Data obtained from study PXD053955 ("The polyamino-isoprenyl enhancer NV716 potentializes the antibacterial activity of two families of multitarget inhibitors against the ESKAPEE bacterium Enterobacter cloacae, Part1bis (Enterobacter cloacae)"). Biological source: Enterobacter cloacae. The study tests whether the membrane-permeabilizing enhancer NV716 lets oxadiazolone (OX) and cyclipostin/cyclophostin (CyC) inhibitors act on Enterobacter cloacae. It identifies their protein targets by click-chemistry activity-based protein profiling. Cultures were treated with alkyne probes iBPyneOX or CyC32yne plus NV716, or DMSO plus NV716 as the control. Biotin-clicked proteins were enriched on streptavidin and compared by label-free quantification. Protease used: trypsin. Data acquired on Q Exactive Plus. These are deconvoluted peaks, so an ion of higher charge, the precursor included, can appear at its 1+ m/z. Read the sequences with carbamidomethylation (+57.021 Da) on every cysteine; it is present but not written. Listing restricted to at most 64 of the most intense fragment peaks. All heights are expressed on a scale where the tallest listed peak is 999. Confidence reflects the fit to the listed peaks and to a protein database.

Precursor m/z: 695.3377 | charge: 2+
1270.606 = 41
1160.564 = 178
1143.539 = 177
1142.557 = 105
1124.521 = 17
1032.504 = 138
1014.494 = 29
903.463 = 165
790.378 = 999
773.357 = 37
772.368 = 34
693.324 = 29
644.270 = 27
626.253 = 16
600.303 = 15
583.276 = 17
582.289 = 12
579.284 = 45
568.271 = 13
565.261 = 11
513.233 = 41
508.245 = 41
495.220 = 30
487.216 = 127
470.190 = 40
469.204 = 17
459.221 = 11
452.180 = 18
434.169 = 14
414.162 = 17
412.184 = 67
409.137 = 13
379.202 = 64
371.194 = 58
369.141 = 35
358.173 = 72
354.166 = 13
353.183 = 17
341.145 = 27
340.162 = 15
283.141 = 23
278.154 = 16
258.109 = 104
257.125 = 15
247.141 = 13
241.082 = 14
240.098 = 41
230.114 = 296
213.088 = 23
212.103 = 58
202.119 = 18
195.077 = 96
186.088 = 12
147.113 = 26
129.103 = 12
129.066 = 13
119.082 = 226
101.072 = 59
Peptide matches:
1) TQQEIPNAETMK [99%]
Formula: C57H96N16O22S
Calculated monoisotopic mass: 1388.6606 Da
Share of listed intensity explained: 86%
Cleavages seen: 10 of 11
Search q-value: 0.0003
Peak annotations:
1270.606 = 41 y11-18
1160.564 = 178 y10
1143.539 = 177 y10-17
1142.557 = 105 y10-18
1124.521 = 17 n/a
1032.504 = 138 y9
1014.494 = 29 y9-18
903.463 = 165 y8
790.378 = 999 y7
773.357 = 37 y7-17
772.368 = 34 y7-18
693.324 = 29 y6
644.270 = 27 internal PNAETM
626.253 = 16 n/a
600.303 = 15 b5
583.276 = 17 b5-17
582.289 = 12 b5-18
579.284 = 45 y5
568.271 = 13 n/a
565.261 = 11 n/a
513.233 = 41 internal PNAET
508.245 = 41 y4
495.220 = 30 n/a
487.216 = 127 b4
470.190 = 40 b4-17
469.204 = 17 b4-18
459.221 = 11 a4
452.180 = 18 n/a
434.169 = 14 n/a
414.162 = 17 n/a
412.184 = 67 internal PNAE
409.137 = 13 n/a
379.202 = 64 y3
371.194 = 58 internal QEI
369.141 = 35 n/a
358.173 = 72 b3
354.166 = 13 n/a
353.183 = 17 internal QEI-18
341.145 = 27 b3-17
340.162 = 15 b3-18
283.141 = 23 internal PNA
278.154 = 16 y2
258.109 = 104 internal QE
257.125 = 15 internal QQ
247.141 = 13 n/a
241.082 = 14 n/a
240.098 = 41 internal QE-18
230.114 = 296 b2
213.088 = 23 b2-17
212.103 = 58 b2-18
202.119 = 18 a2
195.077 = 96 n/a
186.088 = 12 internal NA
147.113 = 26 y1
129.103 = 12 y1-18
129.066 = 13 n/a
119.082 = 226 n/a
101.072 = 59 immonium Q